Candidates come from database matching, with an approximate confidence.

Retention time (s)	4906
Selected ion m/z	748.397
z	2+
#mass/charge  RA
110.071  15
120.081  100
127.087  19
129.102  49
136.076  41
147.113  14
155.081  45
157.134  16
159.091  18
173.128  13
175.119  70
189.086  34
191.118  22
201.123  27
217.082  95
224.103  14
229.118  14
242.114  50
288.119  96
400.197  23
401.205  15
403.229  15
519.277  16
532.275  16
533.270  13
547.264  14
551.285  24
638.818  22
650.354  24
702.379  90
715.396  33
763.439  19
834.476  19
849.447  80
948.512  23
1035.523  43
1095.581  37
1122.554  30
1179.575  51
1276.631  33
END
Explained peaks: 147.113 -> y1 +K, 551.285 -> y4 +EQF, 650.354 -> y5 +V, 763.439 -> y6 +I, 834.476 -> y7 +A, 948.512 -> y8 +N, 1095.581 -> y9 +F, 217.082 -> b2 +SE, 288.119 -> b3 +A, 401.205 -> b4 +I, 129.102 -> y1-H2O, 533.270 -> y4-H2O, 189.086 -> a2, 120.081 -> immonium F
First choice: SEAIFNAIVEQFK (almost certain)
Modified residues: none | Chemical formula: C69H106N16O21 | Bond coverage: 9 of 12 | Protein match: Peroxisomal multifunctional enzyme type 2 (DPMN_113046, A0A9D4KHP8) | Precursor neutral mass: 1494.779 Da | Residues whose order the peaks leave open: S1-E2, E10-F12

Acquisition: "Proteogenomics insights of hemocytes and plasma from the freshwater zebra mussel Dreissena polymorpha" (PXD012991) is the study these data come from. Sample source (organism): Dreissena polymorpha. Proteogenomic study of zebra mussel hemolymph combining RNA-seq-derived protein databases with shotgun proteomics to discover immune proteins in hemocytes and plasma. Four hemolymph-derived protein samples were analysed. Digest: trypsin. The mass spectrometer was Q Exactive.